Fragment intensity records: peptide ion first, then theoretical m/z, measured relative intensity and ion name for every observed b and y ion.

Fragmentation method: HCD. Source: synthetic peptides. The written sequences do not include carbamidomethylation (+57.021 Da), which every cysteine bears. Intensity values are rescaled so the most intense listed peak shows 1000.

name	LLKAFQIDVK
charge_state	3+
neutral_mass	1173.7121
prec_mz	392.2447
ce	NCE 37
peak_mz | I | label
948.551 | 8 | y8
820.456 | 146 | y7
749.419 | 66 | y6
602.351 | 61 | y5
573.376 | 28 | b5
474.779 | 23 | y8(2+)
474.292 | 173 | y4
426.307 | 98 | b4
361.208 | 305 | y3
355.270 | 19 | b3
246.181 | 1000 | y2
227.175 | 51 | b2
147.113 | 871 | y1

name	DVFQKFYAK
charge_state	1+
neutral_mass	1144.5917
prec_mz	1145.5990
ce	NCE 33
peak_mz | I | label
1030.572 | 48 | y8
999.493 | 140 | b8
931.504 | 165 | y7
928.456 | 402 | b7
784.435 | 118 | y6
765.393 | 1000 | b6
656.377 | 436 | y5
618.325 | 148 | b5
528.282 | 399 | y4
490.230 | 315 | b4
381.213 | 122 | y3
362.171 | 478 | b3
218.150 | 123 | y2
215.103 | 409 | b2
147.113 | 33 | y1

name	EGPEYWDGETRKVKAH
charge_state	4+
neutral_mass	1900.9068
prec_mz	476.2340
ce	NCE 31
peak_mz | I | label
839.521 | 5 | y7
809.902 | 20 | y13(2+)
762.309 | 5 | b6
745.381 | 49 | y12(2+)
663.849 | 230 | y11(2+)
591.629 | 7 | y15(3+)
582.372 | 9 | y5
576.230 | 61 | b5
572.622 | 74 | y14(3+)
570.810 | 1000 | y10(2+)
513.296 | 759 | y9(2+)
497.256 | 110 | y12(3+)
484.785 | 83 | y8(2+)
454.277 | 18 | y4
442.902 | 103 | y11(3+)
420.264 | 228 | y7(2+)
413.167 | 44 | b4
380.876 | 97 | y10(3+)
369.740 | 10 | y6(2+)
355.209 | 48 | y3
342.533 | 188 | y9(3+)
323.526 | 7 | y8(3+)
291.690 | 4 | y5(2+)
284.124 | 51 | b3
280.512 | 34 | y7(3+)
227.642 | 12 | y4(2+)
187.071 | 18 | b2
156.077 | 447 | y1

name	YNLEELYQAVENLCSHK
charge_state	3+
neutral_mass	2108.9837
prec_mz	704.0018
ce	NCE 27
peak_mz | I | label
1590.758 | 9 | y13
1461.715 | 12 | y12
1348.631 | 96 | y11
1223.594 | 7 | b10
1185.568 | 124 | y10
1057.510 | 273 | y9
1053.489 | 16 | b8
986.472 | 238 | y8
973.967 | 232 | y16(2+)
925.430 | 31 | b7
916.946 | 865 | y15(2+)
887.404 | 336 | y7
860.404 | 612 | y14(2+)
795.883 | 609 | y13(2+)
762.367 | 78 | b6
758.361 | 155 | y6
731.361 | 272 | y12(2+)
674.819 | 283 | y11(2+)
649.283 | 39 | b5
644.318 | 75 | y5
593.288 | 90 | y10(2+)
531.234 | 104 | y4
529.258 | 47 | y9(2+)
520.240 | 53 | b4
493.740 | 45 | y8(2+)
444.206 | 21 | y7(2+)
391.198 | 152 | b3
379.684 | 12 | y6(2+)
371.204 | 64 | y3
284.172 | 34 | y2
278.114 | 1000 | b2
147.113 | 36 | y1